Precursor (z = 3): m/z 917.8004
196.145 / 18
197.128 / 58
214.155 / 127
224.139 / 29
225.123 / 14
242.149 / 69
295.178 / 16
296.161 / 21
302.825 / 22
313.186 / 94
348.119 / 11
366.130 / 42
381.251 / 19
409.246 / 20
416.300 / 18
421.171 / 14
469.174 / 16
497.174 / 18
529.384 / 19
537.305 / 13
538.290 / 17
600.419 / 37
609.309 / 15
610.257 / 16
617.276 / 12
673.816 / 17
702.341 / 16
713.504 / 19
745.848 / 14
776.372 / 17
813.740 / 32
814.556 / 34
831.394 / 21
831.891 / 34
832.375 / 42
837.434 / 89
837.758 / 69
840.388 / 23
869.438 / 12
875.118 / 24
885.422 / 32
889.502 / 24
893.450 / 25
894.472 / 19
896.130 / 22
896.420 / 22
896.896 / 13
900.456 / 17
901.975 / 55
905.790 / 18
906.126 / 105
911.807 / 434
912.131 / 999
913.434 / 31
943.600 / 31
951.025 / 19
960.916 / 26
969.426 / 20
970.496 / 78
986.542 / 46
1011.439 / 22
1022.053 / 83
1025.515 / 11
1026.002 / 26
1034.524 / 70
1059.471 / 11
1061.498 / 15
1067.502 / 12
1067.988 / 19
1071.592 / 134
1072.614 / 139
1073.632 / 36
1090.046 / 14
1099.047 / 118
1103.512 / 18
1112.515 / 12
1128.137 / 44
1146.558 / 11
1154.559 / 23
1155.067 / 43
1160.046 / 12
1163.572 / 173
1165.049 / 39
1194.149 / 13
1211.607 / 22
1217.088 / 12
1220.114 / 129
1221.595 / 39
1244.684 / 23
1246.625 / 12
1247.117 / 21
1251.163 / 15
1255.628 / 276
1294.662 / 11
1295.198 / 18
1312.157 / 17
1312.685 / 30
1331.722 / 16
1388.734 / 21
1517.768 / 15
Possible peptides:
* QLALEEQHEREGSGDEETLALLKR (prob. 99%)
Error: -1.5 ppm
Explained intensity: 72%
Backbone bonds with an ion: 20 of 23
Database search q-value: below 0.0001
From protein: HECT domain E3 ubiquitin protein ligase 4 (Hectd4, E9Q2E4)
Protein's organism: Mus musculus
Residues the ladder does not order: G14-D15, L22-R24
Labelled peaks: y3 +LKR at 416.300; y4 +L at 529.384; y5 +A at 600.419; y6 +L at 713.504; y7 +T at 814.556; y8 +E at 943.600; y11 +GDE at 1244.684; y12 +S at 1331.722; y13 +G at 1388.734; y14 +E at 1517.768; y15^2 +R at 837.434; y16^2 +E at 901.975; y17^2 +H at 970.496; y18^2 +Q at 1034.524; y19^2 +E at 1099.047; y20^2 +E at 1163.572; y21^2 +L at 1220.114; y21^3 at 813.740; y22^2 +A at 1255.628; y23^2 +L at 1312.157; y23^3 at 875.118; b2 +QL at 242.149; b3 +A at 313.186; b15^2 at 840.388; b17^2 +EE at 969.426; y16-NH3^2 at 893.450; y18-H2O^2 at 1025.515; y18-NH3^2 at 1026.002; y19-H2O^2 at 1090.046; y20-H2O^2 at 1154.559; y20-NH3^2 at 1155.067; y21-NH3^2 at 1211.607; y22-H2O^2 at 1246.625; y22-NH3^2 at 1247.117; b2-H2O at 224.139; b2-NH3 at 225.123; b3-H2O at 295.178; b3-NH3 at 296.161; b4-NH3 at 409.246; b5-H2O at 537.305; b5-NH3 at 538.290; b9-NH3 at 1061.498; b10-NH3^2 at 609.309; b11-NH3^2 at 673.816; b12-NH3^2 at 702.341; b13-NH3^2 at 745.848; b15-H2O^2 at 831.394; b17-NH3^2 at 960.916; b18-NH3^2 at 1011.439; b19-H2O^2 at 1067.502; b19-NH3^2 at 1067.988; b20-NH3^2 at 1103.512; b21-NH3^2 at 1160.046; a2 at 214.155; prec-H2O^3 at 911.807; prec-NH3^3 at 912.131; b15-H2O^2 M+1 at 831.891

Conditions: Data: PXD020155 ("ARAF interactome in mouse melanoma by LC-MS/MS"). The biological material was derived from Mus musculus. The proteins were cleaved with trypsin. Fragmentation: HCD; instrument: Q Exactive HF-X.